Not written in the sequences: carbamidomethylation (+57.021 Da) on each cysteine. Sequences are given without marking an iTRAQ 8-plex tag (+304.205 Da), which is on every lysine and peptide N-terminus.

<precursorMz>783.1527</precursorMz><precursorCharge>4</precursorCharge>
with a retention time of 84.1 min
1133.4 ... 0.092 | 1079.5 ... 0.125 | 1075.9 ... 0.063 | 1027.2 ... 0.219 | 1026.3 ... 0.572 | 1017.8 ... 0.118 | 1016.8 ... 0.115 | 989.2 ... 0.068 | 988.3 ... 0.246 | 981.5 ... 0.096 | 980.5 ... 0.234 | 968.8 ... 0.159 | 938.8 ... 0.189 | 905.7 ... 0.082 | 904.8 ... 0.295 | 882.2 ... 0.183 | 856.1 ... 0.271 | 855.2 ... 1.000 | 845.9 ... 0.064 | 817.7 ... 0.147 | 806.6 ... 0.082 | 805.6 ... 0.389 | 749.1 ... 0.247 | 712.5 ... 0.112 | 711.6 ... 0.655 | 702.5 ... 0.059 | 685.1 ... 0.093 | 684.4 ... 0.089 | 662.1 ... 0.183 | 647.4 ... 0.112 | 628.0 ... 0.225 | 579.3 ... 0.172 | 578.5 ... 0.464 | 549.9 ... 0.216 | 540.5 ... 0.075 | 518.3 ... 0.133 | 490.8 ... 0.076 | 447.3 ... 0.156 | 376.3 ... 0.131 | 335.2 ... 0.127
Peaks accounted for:
ion	m/z
y2 +CR	335.2
y4 +ED	579.3
y6++ +SK	549.9
y7++ +G	578.5
y8++ +V	628.0
y10++ +EL	749.1
y11++ +I	805.6
y12++ +V	855.2
y13++ +V	904.8
y14++ +Q	968.8
y15++ +D	1026.3
y16++ +V	1075.9
y17++ +D	1133.4
b1 +A	376.3
b2 +A	447.3
b3 +A	518.3
b4 +E	647.4
b6 +W[Dioxidation]D	980.5
b6++	490.8
b7 +V	1079.5
b7++	540.5
b12++	817.7
b13++ +E	882.2
b14++ +L	938.8
b15++ +V	988.3
b16++ +G	1016.8
y12-H2O++	845.9
y9++ or y15+++	684.4
b10++ or y16-H2O+++	711.6
b6 13C	981.5
Proposed peptide: AAAEW[Dioxidation]DVDQVVIELVGSKEDCR, probability 0.90
Mods: dioxidation on W5
Calculated mass: 3128.5910 Da
Mass error: -3.0 ppm
Intensity explained: 84%
Cleavages seen: 18 of 21
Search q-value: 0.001
Neutral mass: 3128.582 Da

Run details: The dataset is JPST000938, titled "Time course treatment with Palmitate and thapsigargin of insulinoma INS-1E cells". The material is from Rattus rattus. Sample conditions: material: INS-1E insulinoma cells; strain: INS-1E. Protease for the digest: trypsin. The measurements used LTQ Orbitrap Velos as the mass spectrometer and CID for fragmentation. Fragment masses are of low resolution, good to about 0.5 m/z.